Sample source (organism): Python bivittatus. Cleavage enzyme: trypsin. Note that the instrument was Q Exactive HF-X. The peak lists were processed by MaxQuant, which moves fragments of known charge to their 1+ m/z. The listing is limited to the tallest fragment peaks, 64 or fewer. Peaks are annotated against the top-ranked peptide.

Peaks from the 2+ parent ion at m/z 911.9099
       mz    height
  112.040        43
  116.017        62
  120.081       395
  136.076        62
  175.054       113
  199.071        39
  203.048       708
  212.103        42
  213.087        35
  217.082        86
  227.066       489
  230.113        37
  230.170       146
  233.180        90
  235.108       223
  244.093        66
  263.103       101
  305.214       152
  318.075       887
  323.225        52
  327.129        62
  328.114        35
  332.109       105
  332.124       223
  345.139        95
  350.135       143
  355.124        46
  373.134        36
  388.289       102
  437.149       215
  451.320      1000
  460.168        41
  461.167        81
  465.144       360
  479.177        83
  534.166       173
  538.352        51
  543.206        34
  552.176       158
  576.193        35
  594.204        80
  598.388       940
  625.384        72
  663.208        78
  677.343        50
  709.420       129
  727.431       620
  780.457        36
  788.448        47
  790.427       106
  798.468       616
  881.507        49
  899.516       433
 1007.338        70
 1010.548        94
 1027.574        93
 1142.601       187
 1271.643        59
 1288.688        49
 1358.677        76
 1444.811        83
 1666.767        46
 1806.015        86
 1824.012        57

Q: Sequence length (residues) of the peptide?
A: Residue count: 12.

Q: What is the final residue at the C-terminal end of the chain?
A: It is lysine (K).

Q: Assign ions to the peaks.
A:
y1	451.320
y2	598.388
y3	727.431
y4	798.468
y5	899.516
y6	1027.574
y7	1142.601
y8	1271.643
y9	1358.677
b1	203.048
b2	318.075
b3	465.144
b4	552.176
y3-H2O	709.420
y4-H2O	780.457
y5-H2O	881.507
y6-NH3	1010.548
b4-H2O	534.166
b5-H2O	663.208
b8-H2O	1007.338
a1	175.054
a3	437.149
internal SE-H2O	199.071
internal QT-H2O	212.103
internal SE	217.082
internal QT	230.113
internal FS	235.108
internal DQ	244.093
internal DF	263.103
internal DQT-H2O	327.129
internal SED	332.109
internal DFS-H2O	332.124
internal DQT	345.139
internal DFS	350.135
internal EDQ-H2O	355.124
internal EDQ	373.134
internal SEDQ	460.168
internal DFSE	479.177
imm. F	120.081
whole tag	305.214

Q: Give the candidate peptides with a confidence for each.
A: [Acetyl]-C[Carbamidomethyl]DFSEDQTAEFK[TMTpro] (0.99)

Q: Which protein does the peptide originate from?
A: Calglandulin (LOC103054484, A0A9F2KV95), residues 2 to 13.

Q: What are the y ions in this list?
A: y1, y2, y3, y4, y5, y6, y7, y8 and y9.

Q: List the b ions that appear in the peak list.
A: b1, b2, b3 and b4.

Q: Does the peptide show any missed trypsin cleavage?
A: No, none.